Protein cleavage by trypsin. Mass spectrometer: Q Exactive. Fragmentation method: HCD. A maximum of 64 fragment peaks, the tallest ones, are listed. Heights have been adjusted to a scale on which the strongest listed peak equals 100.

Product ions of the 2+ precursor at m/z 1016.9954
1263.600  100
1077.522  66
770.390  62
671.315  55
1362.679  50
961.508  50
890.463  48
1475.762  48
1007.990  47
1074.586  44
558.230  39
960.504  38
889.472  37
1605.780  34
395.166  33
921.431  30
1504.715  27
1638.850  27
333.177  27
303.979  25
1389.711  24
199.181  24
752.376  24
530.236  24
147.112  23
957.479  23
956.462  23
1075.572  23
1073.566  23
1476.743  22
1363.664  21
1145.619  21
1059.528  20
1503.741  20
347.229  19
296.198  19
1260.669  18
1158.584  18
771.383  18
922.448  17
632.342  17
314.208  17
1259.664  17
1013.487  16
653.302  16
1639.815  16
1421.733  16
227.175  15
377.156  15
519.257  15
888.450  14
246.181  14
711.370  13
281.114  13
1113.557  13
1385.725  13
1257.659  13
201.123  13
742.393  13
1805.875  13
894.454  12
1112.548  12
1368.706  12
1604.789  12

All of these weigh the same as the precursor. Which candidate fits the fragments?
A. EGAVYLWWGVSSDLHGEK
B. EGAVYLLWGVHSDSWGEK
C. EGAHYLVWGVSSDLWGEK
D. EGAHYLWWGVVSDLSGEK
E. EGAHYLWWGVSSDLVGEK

Best fit: C

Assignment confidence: very strong
Peak labels:
147.112	y1
333.177	y3
377.156	b4-H2O
395.166	b4
519.257	y4
530.236	a5
558.230	b5
632.342	y5
653.302	b6-H2O
671.315	b6
742.393	a7
752.376	b7-H2O
770.390	b7
888.450	y15 2+
921.431	y8
956.462	b8
1007.990	parent-H2O 2+
1013.487	b9
1077.522	y10
1112.548	b10
1113.557	b10 iso1
1263.600	y11
1362.679	y12
1475.762	y13